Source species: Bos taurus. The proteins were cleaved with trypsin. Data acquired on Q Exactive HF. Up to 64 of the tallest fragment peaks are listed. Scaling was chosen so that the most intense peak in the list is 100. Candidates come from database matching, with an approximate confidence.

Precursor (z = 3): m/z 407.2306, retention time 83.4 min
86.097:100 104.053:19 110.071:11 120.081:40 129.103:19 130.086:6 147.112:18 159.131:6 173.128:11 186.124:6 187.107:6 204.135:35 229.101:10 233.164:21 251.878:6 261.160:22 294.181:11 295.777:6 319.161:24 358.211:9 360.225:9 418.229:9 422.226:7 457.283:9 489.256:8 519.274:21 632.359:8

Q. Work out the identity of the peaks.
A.
- 86.097: imm. L/I
- 104.053: imm. M
- 120.081: imm. F
- 129.103: y1-H2O
- 130.086: y1-NH3
- 147.112: y1
- 186.124: y2-H2O
- 187.107: y2-NH3
- 204.135: y2
- 229.101: internal PM
- 233.164: a2
- 261.160: b2
- 319.161: y3
- 360.225: b3
- 418.229: y4
- 457.283: b4
- 519.274: y5
- 632.359: y6

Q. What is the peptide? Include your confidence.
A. FIVPMLTVDGK
Reliability: 99%
Other contenders: none found

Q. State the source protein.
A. Aldo-keto reductase family 1 member A1 (AKR1A1, Q3ZCJ2), residues 298 to 308.

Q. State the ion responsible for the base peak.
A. m/z 86.097 is due to imm. L/I, that is, the immonium ion of leucine or isoleucine.

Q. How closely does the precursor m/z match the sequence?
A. The error is +1.4 ppm, given a calculated m/z of 407.2300.